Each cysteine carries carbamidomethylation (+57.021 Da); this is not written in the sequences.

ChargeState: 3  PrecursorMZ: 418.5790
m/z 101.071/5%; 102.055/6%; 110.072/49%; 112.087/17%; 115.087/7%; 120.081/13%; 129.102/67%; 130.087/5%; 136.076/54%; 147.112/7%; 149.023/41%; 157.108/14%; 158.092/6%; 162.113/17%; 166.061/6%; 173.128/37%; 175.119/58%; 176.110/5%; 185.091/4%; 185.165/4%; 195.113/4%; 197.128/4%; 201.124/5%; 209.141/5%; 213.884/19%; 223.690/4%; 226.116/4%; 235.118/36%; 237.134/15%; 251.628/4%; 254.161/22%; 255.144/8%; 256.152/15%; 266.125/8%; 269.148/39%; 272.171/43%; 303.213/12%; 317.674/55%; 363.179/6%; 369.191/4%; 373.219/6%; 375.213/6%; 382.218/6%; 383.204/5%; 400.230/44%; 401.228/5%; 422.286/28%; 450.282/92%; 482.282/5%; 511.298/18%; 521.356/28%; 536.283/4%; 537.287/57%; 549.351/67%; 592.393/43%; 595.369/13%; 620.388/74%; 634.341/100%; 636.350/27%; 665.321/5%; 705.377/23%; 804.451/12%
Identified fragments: 101.071 [immonium Q]; 110.072 [immonium H]; 112.087 [immonium R-NH3]; 157.108 [y(1)-H2O]; 158.092 [y(1)-NH3]; 175.119 [y(1)]; 176.110 [b(3)^2]; 195.113 [int. PP]; 197.128 [int. PV]; 235.118 [int. PH]; 237.134 [b(2)-NH3]; 254.161 [b(2)]; 255.144 [y(2)-NH3]; 266.125 [int. HQ]; 269.148 [y(4)^2]; 272.171 [y(2)]; 317.674 [y(5)^2]; 363.179 [int. PHQ]; 382.218 [y(3)-H2O]; 383.204 [y(3)-NH3]; 400.230 [y(3)]; 422.286 [a(4)]; 450.282 [b(4)]; 521.356 [a(5)]; 537.287 [y(4)]; 549.351 [b(5)]; 592.393 [a(6)]; 620.388 [b(6)]; 634.341 [y(5)]; 705.377 [y(6)]; 804.451 [y(7)]
Peptide call: RPPVVAPHQPR
How sure: very strong, 99%
Molecular formula: C56H92N20O13
Intensity explained: 70%
Backbone bonds with an ion: 9 of 10
Residues whose order the peaks leave open: R1-P2

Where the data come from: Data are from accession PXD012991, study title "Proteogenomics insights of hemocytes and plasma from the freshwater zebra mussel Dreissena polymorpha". Biological source: Dreissena polymorpha. The proteins underwent trypsin digestion. Measurements were performed with Q Exactive as the instrument.